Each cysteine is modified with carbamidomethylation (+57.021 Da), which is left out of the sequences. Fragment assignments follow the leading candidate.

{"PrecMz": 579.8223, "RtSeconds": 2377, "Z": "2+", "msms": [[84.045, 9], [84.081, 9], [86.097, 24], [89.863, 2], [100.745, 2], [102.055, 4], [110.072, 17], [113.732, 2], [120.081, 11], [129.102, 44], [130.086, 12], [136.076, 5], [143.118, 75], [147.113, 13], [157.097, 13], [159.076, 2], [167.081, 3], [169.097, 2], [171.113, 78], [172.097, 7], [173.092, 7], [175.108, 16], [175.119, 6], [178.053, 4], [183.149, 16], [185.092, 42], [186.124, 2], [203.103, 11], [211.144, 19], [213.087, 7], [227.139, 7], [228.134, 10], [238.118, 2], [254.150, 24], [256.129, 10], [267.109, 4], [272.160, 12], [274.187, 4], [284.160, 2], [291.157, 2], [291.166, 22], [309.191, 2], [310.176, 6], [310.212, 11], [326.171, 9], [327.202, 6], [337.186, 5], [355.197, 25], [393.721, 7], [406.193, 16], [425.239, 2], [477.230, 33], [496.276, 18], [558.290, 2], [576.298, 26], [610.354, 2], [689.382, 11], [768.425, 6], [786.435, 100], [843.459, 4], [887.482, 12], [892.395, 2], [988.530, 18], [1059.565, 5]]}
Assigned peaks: {"147.113": "y1", "291.166": "y3", "406.193": "y4", "477.230": "y5", "576.298": "y6", "689.382": "y7", "786.435": "y8", "393.721": "y8²⁺", "887.482": "y9", "988.530": "y10", "1059.565": "y11", "171.113": "b2", "272.160": "b3", "129.102": "y1-H2O", "130.086": "y1-NH3", "558.290": "y6-H2O", "768.425": "y8-H2O", "254.150": "b3-H2O", "355.197": "b4-H2O", "143.118": "a2", "173.092": "int AT", "175.108": "int TT-CO", "183.149": "int PL-CO", "185.092": "int TT-H2O", "203.103": "int TT", "211.144": "int PL", "310.212": "int PLV", "496.276": "int PLVAD", "84.081": "imm(K-NH3)", "86.097": "imm(L/I)"}
Likeliest peptide: VATTPLVADGSK
How sure: secure
Error: +0.7 ppm; Intensity explained: 80%; Bond coverage: 10 of 11; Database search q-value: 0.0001; Neutral mass: 1157.630 Da; Order not shown by the fragments: G10-S11

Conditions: The peptides come from proteins digested with trypsin. Instrument | Q Exactive.